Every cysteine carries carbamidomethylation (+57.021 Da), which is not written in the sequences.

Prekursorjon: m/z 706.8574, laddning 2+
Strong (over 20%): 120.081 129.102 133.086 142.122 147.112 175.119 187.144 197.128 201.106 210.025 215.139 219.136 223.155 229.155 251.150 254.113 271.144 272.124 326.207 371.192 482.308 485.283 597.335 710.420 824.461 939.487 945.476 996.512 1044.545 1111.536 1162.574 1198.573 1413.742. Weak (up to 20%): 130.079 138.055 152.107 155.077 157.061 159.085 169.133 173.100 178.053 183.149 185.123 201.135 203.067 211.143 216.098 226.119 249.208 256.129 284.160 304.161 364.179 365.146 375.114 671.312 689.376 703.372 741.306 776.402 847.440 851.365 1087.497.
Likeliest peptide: LTSDGDNIDRPPL
Est. probability: 99%
Theoretical neutral mass: 1411.6943 Da
Precursor mass error: +4.2 ppm
Cleavages seen: 10 of 12
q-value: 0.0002
Observed mass: 1411.700 Da
Ions assigned: {"a2": 187.144, "b2-H2O": 197.128, "y2-H2O": 211.143, "b2": 215.139, "y2": 229.155, "b3-H2O": 284.160, "y3": 326.207, "internal SDGD": 375.114, "y4": 482.308, "y5": 597.335, "y6": 710.420, "y7": 824.461, "y8": 939.487, "y9": 996.512, "b10": 1087.497, "y10": 1111.536, "y11": 1198.573}

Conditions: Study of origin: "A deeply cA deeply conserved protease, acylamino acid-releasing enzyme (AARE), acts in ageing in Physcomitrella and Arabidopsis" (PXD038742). Experimental condition: organism: Physcomitrella patens. The digestion used trypsin. The mass spectrometer used for acquisition was Q Exactive.